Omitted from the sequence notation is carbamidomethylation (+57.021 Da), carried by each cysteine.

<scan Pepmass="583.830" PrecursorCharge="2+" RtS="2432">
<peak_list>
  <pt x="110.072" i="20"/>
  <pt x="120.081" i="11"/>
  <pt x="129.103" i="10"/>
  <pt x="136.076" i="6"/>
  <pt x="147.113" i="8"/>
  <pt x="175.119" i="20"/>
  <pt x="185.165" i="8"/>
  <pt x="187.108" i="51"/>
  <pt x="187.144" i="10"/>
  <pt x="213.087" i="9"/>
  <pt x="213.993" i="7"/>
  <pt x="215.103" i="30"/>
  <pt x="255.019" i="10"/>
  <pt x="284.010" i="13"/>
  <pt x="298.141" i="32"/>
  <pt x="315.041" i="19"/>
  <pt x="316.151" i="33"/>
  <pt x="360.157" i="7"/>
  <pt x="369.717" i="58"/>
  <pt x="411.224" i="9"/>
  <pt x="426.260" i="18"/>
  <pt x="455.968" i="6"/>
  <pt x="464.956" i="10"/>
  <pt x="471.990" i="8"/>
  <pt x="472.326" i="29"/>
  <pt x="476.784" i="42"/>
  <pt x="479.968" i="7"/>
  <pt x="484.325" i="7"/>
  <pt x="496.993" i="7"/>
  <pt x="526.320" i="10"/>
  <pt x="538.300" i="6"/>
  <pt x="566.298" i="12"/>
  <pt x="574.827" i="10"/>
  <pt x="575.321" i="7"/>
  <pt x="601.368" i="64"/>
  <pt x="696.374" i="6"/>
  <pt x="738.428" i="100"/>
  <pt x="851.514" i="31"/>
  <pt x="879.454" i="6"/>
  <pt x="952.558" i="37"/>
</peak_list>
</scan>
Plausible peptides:
- DVTLHQ(deam)ALLR [high]
Mods: deamidation on Q6
Calculated monoisotopic mass: 1165.6455 Da
Cleavages seen: 8 of 9
Source protein: Ran guanine nucleotide release factor (RANGRF, Q9HD47)
Residues: 121-130
Organism: Homo sapiens
Stretches of unproven order: A7-L8
Fragment ions:
175.119 → y1
472.326 → y4
601.368 → y5
738.428 → y6
369.717 → y6++
851.514 → y7
426.260 → y7++
952.558 → y8
476.784 → y8++
526.320 → y9++
215.103 → b2
316.151 → b3
566.298 → b5
879.454 → b8
298.141 → b3-H2O
411.224 → b4-H2O
187.108 → a2
538.300 → a5
574.827 → precursor-H2O++
575.321 → precursor-NH3++
110.072 → Imm-H

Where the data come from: Sample source (organism): Homo sapiens. The sample was digested using trypsin. Ions fragmented via HCD.